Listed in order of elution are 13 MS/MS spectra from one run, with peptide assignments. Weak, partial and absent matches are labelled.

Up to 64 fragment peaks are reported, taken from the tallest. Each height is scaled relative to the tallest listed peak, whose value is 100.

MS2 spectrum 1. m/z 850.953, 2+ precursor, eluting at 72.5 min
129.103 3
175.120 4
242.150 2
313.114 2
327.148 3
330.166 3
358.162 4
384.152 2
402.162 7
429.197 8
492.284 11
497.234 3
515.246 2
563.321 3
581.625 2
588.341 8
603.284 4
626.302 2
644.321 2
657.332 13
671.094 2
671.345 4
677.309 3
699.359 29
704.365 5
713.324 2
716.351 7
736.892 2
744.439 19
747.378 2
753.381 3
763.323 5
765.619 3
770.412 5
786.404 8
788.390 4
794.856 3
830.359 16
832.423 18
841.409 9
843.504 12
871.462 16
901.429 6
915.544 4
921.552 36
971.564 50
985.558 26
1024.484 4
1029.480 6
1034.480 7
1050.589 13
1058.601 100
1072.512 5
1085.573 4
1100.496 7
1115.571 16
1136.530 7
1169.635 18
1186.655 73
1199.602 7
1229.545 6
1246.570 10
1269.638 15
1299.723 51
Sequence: DASGALQSGAVK[Formyl]TAIQR - 90%
Modified residues: formylation on K12
Organism: Toxoplasma gondii
Peak annotations:
175.120: y1 +R
588.341: y5
744.439: y6 +K[Formyl]
843.504: y7 +V
971.564: y9 +GA
1058.601: y10 +S
1186.655: y11 +Q
1299.723: y12 +L
402.162: b5
515.246: b6 +L
1169.635: y11-NH3
313.114: b4-H2O
384.152: b5-H2O
497.234: b6-H2O
242.150: internal LQ

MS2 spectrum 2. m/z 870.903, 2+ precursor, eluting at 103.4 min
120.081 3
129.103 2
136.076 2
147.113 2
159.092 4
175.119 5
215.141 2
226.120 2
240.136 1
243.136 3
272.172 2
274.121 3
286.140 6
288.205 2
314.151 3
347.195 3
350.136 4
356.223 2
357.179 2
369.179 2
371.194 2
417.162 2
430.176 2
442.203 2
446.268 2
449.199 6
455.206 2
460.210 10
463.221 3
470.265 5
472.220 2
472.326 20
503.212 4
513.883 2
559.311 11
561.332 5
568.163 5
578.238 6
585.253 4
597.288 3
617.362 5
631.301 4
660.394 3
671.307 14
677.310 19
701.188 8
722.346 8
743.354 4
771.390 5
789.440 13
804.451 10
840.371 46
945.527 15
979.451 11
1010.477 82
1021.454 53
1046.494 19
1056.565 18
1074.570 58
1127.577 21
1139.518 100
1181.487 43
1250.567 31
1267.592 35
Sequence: VADWQEGLYVENC[Carbamidomethyl]R selected as M+2 - 99%
Modified residues: carbamidomethylation on C13
Organism: Toxoplasma gondii
Peak annotations:
175.119: y1 +R
449.199: y3 +NC[Carbamidomethyl]
578.238: y4 +E
677.310: y5 +V
840.371: y6 +Y
1010.477: y8 +GL
1139.518: y9 +E
1267.592: y10 +Q
286.140: b3 +VAD
472.220: b4 +W
1250.567: y10-NH3
430.176: internal DWQ
463.221: internal EGLY
136.076: Imm-Y
159.092: Imm-W

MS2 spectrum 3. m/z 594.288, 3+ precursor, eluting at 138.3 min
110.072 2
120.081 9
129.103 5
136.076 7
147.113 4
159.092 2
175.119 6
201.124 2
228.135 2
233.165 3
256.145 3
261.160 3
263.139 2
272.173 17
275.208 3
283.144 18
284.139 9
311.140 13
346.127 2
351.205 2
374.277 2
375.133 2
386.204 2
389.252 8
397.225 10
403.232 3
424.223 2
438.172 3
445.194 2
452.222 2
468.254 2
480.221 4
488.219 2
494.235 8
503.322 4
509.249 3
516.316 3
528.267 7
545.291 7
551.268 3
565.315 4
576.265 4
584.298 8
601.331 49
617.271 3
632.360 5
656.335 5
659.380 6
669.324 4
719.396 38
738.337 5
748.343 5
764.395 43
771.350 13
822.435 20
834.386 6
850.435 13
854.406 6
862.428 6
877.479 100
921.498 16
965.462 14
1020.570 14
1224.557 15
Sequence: ASPWIMQDMSEEVKK selected as M+2 - 99%
Modified residues: none
Peak annotations:
147.113: y1 +K
275.208: y2 +K
374.277: y3 +V
503.322: y4 +E
632.360: y5 +E
719.396: y6 +S
850.435: y7 +M
965.462: y8 +D
1224.557: y10 +MQ
669.324: y11^2 +I
854.406: y14^2 +SPW
129.103: y1-H2O
228.135: a3
159.092: Imm-W

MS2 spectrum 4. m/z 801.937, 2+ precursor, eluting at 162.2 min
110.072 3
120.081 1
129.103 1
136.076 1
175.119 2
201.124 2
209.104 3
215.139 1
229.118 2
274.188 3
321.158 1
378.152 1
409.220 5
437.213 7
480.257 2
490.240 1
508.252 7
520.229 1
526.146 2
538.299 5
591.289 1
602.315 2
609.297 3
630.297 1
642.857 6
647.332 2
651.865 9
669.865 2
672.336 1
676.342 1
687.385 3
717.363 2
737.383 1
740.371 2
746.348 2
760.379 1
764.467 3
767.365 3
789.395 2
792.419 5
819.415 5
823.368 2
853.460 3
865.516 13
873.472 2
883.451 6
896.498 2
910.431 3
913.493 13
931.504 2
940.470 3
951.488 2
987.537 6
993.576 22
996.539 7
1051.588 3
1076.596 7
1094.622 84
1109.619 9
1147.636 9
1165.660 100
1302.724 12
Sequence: DLAHATQTLITVYR selected as M+1 - 99%
Modified residues: none
Organism: Toxoplasma gondii
Peak annotations:
175.119: y1 +R
538.299: y4 +TVY
764.467: y6 +LI
865.516: y7 +T
993.576: y8 +Q
1094.622: y9 +T
1165.660: y10 +A
1302.724: y11 +H
651.865: y11^2
687.385: y12^2 +A
229.118: b2 +DL
437.213: b4 +AH
508.252: b5 +A
609.297: b6 +T
951.488: b9 +QTL
321.158: y2-NH3
642.857: y11-H2O^2
490.240: b5-H2O
591.289: b6-H2O
201.124: a2
409.220: a4
480.257: a5
209.104: internal AH
215.139: internal TL
110.072: Imm-H
136.076: Imm-Y

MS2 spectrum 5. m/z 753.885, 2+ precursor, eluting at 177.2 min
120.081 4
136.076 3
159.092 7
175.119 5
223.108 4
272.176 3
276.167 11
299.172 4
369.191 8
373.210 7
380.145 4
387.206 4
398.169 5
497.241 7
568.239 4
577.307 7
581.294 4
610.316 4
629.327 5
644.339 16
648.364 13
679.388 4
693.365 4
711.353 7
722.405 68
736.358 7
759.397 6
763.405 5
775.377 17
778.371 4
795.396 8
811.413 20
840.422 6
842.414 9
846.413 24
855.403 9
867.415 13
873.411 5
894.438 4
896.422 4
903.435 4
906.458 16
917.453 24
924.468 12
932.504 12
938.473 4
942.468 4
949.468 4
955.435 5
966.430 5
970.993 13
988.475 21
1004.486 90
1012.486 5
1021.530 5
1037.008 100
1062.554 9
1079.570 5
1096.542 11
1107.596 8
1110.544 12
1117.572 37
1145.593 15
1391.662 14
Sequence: LSWISAAMGPVDTR selected as M+3 - 90%
Modified residues: none
Peak annotations:
175.119: y1 +R
276.167: y2 +T
644.339: y6
775.377: y7 +M
846.413: y8 +A
1004.486: y10 +SA
1117.572: y11 +I
387.206: b3 +LSW
917.453: b9
369.191: b3-H2O
159.092: Imm-W

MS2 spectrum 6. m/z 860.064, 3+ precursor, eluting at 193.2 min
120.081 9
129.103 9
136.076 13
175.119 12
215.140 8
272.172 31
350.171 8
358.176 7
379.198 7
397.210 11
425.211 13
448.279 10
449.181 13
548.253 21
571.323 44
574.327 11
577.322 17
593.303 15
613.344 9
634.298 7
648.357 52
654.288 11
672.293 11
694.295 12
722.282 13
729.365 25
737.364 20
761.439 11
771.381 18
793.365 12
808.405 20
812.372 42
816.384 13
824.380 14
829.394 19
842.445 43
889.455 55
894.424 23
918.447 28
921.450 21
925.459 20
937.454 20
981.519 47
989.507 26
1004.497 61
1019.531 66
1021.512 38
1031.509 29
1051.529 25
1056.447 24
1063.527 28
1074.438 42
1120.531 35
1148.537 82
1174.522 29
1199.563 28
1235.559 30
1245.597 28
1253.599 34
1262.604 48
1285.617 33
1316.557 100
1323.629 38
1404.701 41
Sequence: ELNGGEEESEVAANEEELAETLSK selected as M+1 - 85%; or ELN[Deamidated]GGEEESEVAANEEELAETLSK - 5%
Either deamidation, or the instrument picked a heavier isotope.
Modified residues: none
Organism: Toxoplasma gondii
Peak annotations (best match):
448.279: y4
577.322: y5 +E
648.357: y6 +A
761.439: y7 +L
1019.531: y9 +EE
1262.604: y11 +NE
1404.701: y13 +AA
1074.438: b10
129.103: y1-H2O
1245.597: y11-NH3
215.140: a2

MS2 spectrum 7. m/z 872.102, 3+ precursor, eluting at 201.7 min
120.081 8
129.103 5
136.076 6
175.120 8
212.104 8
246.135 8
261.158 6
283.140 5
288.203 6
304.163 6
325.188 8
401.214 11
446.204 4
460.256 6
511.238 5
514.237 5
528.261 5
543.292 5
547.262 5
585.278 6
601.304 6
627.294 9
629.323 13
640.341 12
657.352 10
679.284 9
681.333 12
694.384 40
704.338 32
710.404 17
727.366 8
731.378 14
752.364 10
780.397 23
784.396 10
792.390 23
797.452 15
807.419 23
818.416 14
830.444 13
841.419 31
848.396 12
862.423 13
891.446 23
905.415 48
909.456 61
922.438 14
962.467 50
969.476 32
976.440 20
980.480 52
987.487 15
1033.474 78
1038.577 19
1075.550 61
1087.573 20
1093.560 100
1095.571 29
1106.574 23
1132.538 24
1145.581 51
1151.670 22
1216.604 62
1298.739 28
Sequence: EPGEHFLVALPNLYGAGGSPM[Oxidation]QAGGK selected as M+1 - 85%
Modified residues: oxidation on M21
Organism: Toxoplasma gondii
Peak annotations:
261.158: y3 +GGK
460.256: y5 +QA
704.338: y7 +PM[Oxidation]
848.396: y9 +GS
905.415: y10 +G
976.440: y11 +A
1033.474: y12 +G
909.456: b8
980.480: b9 +A
1093.560: b10 +L
129.103: y1-H2O
543.292: y6-CH4SO
640.341: y7-CH4SO
784.396: y9-CH4SO
841.419: y10-CH4SO
969.476: y12-CH4SO
679.284: b6-H2O
891.446: b8-H2O
962.467: b9-H2O
1075.550: b10-H2O
1132.538: b22-H2O^2
212.104: internal PN
325.188: internal LPN
681.333: internal PGEHFL
120.081: Imm-F
136.076: Imm-Y

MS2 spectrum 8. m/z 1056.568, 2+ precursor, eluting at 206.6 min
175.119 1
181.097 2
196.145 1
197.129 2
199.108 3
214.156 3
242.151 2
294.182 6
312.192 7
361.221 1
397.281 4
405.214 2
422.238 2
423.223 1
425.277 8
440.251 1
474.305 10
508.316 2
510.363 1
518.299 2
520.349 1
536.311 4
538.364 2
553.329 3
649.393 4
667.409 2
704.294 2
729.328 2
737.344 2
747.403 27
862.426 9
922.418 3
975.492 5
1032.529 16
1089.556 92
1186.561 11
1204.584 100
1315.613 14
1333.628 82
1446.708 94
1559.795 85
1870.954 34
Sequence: QIPTIILEN[Deamidated]GGLDSADIVSR - 99%
Modified residues: deamidation on N9
Organism: Toxoplasma gondii
Peak annotations:
175.119: y1 +R
361.221: y3 +VS
474.305: y4 +I
747.403: y7 +SAD
862.426: y8 +D
1032.529: y10 +GL
1089.556: y11 +G
1204.584: y12 +N[Deamidated]
1333.628: y13 +E
1446.708: y14 +L
1559.795: y15 +I
242.151: b2 +QI
440.251: b4 +PT
1186.561: y12-H2O
1315.613: y13-H2O
422.238: b4-H2O
423.223: b4-NH3
536.311: b5-NH3
649.393: b6-NH3
214.156: a2
181.097: internal PT-H2O
199.108: internal PT
294.182: internal IPT-H2O
312.192: internal IPT
425.277: internal IPTI
538.364: internal PTIIL

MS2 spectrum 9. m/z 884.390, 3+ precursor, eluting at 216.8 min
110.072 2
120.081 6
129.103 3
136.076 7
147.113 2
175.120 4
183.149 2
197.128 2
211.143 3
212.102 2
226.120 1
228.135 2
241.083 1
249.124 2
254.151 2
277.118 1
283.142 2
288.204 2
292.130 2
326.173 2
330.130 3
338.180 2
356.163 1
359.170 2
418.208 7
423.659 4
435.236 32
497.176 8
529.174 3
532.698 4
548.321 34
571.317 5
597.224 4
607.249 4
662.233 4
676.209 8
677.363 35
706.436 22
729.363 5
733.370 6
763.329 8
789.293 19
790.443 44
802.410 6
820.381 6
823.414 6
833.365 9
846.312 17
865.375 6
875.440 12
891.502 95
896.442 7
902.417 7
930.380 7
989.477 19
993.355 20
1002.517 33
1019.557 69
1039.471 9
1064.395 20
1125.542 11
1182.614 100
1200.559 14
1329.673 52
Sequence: MHEDM[Dioxidation]IGM[Oxidation]AEEFYQTLELPYR - 45%; or M[Dioxidation]HEDMIGM[Oxidation]AEEFYQTLELPYR - 40%
The fragments leave the site open.
Organism: Toxoplasma gondii
Peak annotations (best match):
175.120: y1 +R
338.180: y2 +Y
435.236: y3 +P
548.321: y4 +L
677.363: y5 +E
790.443: y6 +L
891.502: y7 +T
1019.557: y8 +Q
1182.614: y9 +Y
1329.673: y10 +F
676.209: b5
789.293: b6 +I
846.312: b7 +G
423.659: b7^2
993.355: b8 +M[Oxidation]
497.176: b8^2
1064.395: b9 +A
532.698: b9^2
597.224: b10^2 +E
418.208: y3-NH3
1002.517: y8-NH3
183.149: internal LP-CO
211.143: internal LP
249.124: internal EF-CO
277.118: internal EF
292.130: internal YQ
330.130: internal AEE
110.072: Imm-H
120.081: Imm-F
136.076: Imm-Y

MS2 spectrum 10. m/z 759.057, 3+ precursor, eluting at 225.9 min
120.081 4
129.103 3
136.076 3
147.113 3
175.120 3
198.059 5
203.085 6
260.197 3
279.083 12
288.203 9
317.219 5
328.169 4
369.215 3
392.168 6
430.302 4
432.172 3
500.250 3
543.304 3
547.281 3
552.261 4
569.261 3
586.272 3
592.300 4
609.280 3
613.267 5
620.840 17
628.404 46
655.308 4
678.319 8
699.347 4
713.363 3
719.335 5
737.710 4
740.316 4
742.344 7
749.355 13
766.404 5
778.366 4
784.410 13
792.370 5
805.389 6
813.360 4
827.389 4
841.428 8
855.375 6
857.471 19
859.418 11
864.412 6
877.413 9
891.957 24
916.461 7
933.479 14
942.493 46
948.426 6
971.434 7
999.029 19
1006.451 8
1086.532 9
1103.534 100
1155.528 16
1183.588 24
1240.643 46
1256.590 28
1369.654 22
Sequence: M[Oxidation]MITSQDVLHSW[Dioxidation]AVPTLGLK - 20%; or MM[Oxidation]ITSQDVLHSW[Dioxidation]AVPTLGLK - 15%
The fragments leave the site open.
Peak annotations (best match):
147.113: y1 +K
260.197: y2 +L
317.219: y3 +G
430.302: y4 +L
628.404: y6 +PT
620.840: y11^2
942.493: y17^2
999.029: y18^2 +I
279.083: b2 +M[Oxidation]M
392.168: b3 +I
129.103: y1-H2O
543.304: y10-H2O^2
328.169: b3-CH4SO
1155.528: b10-NH3
369.215: internal AVPT
432.172: internal TSQD

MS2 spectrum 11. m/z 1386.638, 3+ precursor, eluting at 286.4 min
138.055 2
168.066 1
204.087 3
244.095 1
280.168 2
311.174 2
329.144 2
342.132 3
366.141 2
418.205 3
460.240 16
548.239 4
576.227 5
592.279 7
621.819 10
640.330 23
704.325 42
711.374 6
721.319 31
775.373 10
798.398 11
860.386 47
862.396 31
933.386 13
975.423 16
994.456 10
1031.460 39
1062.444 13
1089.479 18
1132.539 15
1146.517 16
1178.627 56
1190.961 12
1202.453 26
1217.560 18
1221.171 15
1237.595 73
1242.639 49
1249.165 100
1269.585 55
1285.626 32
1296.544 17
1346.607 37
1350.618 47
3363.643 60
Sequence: ASNANFEAQGVFGYYPPFYSEPEDYAPLGLSAPM[Oxidation]PTDK selected as M+1 - 60%
Peak annotations:
460.240: y4
704.325: y6 +PM[Oxidation]
775.373: y7 +A
862.396: y8 +S
1242.639: y12
621.819: y12^2
1269.585: y23^2
1089.479: b11
640.330: y6-CH4SO
798.398: y8-CH4SO
1237.595: y23-CH4SO^2
329.144: internal EAQ
576.227: internal PEDYA
592.279: internal PPFYS
721.319: internal PPFYSE

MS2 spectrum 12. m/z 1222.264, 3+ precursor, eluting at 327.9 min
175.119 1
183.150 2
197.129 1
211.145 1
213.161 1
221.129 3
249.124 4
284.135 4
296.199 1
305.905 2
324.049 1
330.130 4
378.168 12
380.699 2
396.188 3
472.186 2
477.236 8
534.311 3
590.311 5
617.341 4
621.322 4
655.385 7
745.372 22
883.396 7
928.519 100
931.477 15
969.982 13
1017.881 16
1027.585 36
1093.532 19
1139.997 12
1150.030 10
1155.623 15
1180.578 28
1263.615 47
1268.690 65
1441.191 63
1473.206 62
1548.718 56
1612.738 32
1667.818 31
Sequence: TFEVLEPLKDLC[Carbamidomethyl]NLEHLGLDM[Oxidation]SPISNQSEYR selected as M+1 - 90%
Modified residues: carbamidomethylation on C12 and oxidation on M21
Organism: Toxoplasma gondii
Peak annotations:
175.119: y1 +R
883.396: y7
1093.532: y9 +PI
1180.578: y10 +S
1612.738: y14
1473.206: y25^2
249.124: b2 +TF
378.168: b3 +E
477.236: b4 +V
590.311: b5 +L
969.982: b16^2
1268.690: b11-NH3
221.129: a2

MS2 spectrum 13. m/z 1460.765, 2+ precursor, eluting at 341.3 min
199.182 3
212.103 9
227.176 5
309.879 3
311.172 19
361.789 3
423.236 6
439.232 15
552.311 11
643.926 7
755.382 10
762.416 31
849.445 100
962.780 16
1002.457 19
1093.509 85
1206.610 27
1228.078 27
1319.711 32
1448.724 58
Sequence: IIVPNVQLSDYDIELIEDSPLEFTR selected as M+2 - 85%
Modified residues: none
Organism: Toxoplasma gondii
Peak annotations:
423.236: y3 +FTR
762.416: y6 +PLE
849.445: y7 +S
1093.509: y9 +ED
1206.610: y10 +I
1448.724: y12 +EL
227.176: b2 +II
199.182: a2
212.103: internal PN
311.172: internal VPN
439.232: internal PNVQ
552.311: internal PNVQL

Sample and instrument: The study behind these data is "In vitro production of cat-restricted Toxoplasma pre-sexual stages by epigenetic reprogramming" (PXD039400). The study's record names Homo sapiens and Toxoplasma gondii RH. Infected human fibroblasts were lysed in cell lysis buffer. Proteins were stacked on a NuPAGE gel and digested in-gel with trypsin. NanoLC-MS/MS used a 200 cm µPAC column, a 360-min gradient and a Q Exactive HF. Recorded for this sample: strain: RH AP2XII-1 mAID / AP2XI-2 mAID; material: infected human foreskin fibroblast cells; genotype: AP2XII-1 and AP2XI-2 conditional double knockdown (auxin-inducible degron); treatment: indole-3-acetic acid (AP2 depletion); time: 48 h; medium: DMEM with 10% fetal bovine serum. Digestion was done with trypsin. Note that the instrument was Q Exactive HF.